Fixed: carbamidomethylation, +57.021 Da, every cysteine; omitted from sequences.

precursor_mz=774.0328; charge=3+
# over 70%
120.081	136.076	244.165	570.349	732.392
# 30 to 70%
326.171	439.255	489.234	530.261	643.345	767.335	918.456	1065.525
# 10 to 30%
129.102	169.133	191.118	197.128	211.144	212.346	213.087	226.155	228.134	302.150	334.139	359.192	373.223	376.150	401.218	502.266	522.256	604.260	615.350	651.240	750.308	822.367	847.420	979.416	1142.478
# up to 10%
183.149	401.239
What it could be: {"VQFDNYPDYIFADPLYDPK": "99%"}
PTMs: none
Formula: C111H150N22O33
Monoisotopic mass: 2319.0736 Da
Precursor neutral mass: 2319.077 Da
Order not shown by the fragments: V1-Q2, F3-Y6, P7-D8, P14-L15, P18-K19
What each peak is:
* 120.08 = imm(F)
* 129.10 = y1-H2O
* 136.08 = imm(Y)
* 183.15 = PL-CO internal
* 211.14 = PL internal
* 213.09 = PD internal
* 226.16 = y2-H2O
* 228.13 = b2
* 244.17 = y2
* 326.17 = DPL internal
* 334.14 = FAD internal
* 359.19 = y3
* 376.15 = YPD internal
* 489.23 = PDYI internal
* 522.26 = y4
* 732.39 = y6
* 750.31 = b6-NH3
* 767.34 = b6
* 847.42 = y7
* 918.46 = y8
* 979.42 = b8
* 1065.53 = y9
* 1142.48 = b9

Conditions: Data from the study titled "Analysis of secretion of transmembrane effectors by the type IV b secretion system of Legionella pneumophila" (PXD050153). Sample species: Legionella pneumophila. Proteolysis was carried out with trypsin. The mass spectrometer used was Q Exactive, with HCD as the fragmentation method.